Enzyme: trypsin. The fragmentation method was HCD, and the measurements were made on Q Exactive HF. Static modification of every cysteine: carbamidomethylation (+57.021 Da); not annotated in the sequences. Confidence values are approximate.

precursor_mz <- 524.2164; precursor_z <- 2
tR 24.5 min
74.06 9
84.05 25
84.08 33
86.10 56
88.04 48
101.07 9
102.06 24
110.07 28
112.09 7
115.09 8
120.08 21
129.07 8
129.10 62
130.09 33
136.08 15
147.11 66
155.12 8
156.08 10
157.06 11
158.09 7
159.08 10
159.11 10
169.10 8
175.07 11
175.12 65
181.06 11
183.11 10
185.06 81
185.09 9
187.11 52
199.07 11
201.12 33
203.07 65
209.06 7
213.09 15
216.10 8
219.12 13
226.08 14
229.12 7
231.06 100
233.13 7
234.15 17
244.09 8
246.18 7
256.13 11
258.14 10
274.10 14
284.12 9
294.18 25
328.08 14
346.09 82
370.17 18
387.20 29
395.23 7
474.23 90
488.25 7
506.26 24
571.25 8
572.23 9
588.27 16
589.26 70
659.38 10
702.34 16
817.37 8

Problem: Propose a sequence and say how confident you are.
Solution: DDDLN[+0.9840]SPDR
Match probability: 99%

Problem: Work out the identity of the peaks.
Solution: imm. L/I 86.10, a1 88.04, imm. R-NH3 112.09, y1-NH3 158.09, y1 175.12, internal SP 185.09, internal DL-CO 201.12, a2 203.07, internal PD 213.09, internal DL 229.12, b2 231.06, b3-H2O 328.08, b3 346.09, y3-NH3 370.17, y3 387.20, y4 474.23, y5-H2O 571.25, y5-NH3 572.23, y5 589.26, y6 702.34, y7 817.37